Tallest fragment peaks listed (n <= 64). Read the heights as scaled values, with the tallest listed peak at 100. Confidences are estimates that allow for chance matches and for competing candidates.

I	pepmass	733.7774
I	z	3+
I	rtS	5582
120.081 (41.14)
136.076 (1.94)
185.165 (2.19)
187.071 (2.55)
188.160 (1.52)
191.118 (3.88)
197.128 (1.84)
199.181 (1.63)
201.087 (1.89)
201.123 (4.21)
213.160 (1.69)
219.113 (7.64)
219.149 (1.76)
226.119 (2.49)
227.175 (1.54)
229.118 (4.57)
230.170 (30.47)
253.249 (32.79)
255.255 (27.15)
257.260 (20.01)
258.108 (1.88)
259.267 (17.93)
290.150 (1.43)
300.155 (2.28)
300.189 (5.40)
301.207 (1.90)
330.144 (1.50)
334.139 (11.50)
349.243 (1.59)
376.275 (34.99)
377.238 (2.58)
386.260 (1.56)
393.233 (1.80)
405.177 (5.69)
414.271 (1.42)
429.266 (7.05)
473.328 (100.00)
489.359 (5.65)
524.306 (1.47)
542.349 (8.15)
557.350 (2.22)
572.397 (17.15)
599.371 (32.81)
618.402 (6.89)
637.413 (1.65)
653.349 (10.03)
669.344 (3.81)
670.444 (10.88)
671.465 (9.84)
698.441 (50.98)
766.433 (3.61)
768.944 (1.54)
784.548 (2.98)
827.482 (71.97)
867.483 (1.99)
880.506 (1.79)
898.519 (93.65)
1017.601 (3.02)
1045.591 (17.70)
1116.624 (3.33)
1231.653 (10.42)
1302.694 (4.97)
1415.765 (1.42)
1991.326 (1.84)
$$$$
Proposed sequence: (tmt)-AQLGVEAFADALLVVPK(tmt)
Match confidence: 99%
Mods: a TMT 6/10/11-plex tag on the N-terminus and a TMT 6/10/11-plex tag on K17 | Calculated monoisotopic mass: 2198.3080 Da | Precursor mass error: +1.1 ppm | Explained intensity: 79% | Cleavages seen: 16 of 16 | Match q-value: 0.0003 | Taxon: Pisum sativum | Observed mass: 2198.310 Da | Residues the ladder does not order: none
Peak labels: {"y1+ +K(tmt)": 376.28, "y2+ +P": 473.33, "y3+ +V": 572.40, "y4+ +V": 671.47, "y5+ +L": 784.55, "b1+ +(tmt)-A": 301.21, "b2+ +Q": 429.27, "b3+ +L": 542.35, "b4+ +G": 599.37, "b5+ +V": 698.44, "b6+ +E": 827.48, "b7+ +A": 898.52, "b8+ +F": 1045.59, "b9+ +A": 1116.62, "b10+ +D": 1231.65, "b11+ +A": 1302.69, "b12+ +L": 1415.77, "b7-H2O+": 880.51, "a5+": 670.44, "internal-LV-CO": 185.17, "internal-AD": 187.07, "internal-AF-CO": 191.12, "internal-VP": 197.13, "internal-LL-CO": 199.18, "internal-EA": 201.09, "internal-VE-CO": 201.12, "internal-LV": 213.16, "internal-AF": 219.11, "internal-LL": 227.18, "internal-VE": 229.12, "internal-ADA": 258.11, "internal-AFA": 290.15, "internal-VEA": 300.16, "internal-FAD": 334.14, "internal-AFAD": 405.18, "immonium F": 120.08, "tag ion": 230.17}

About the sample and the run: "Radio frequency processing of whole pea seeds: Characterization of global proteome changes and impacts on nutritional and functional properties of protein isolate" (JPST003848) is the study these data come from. Organism of origin: Lathyrus oleraceus subsp. oleraceus. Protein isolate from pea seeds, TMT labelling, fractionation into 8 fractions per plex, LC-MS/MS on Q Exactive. The sample: material: seed protein isolate. Proteolysis: trypsin. Source instrument: Q Exactive.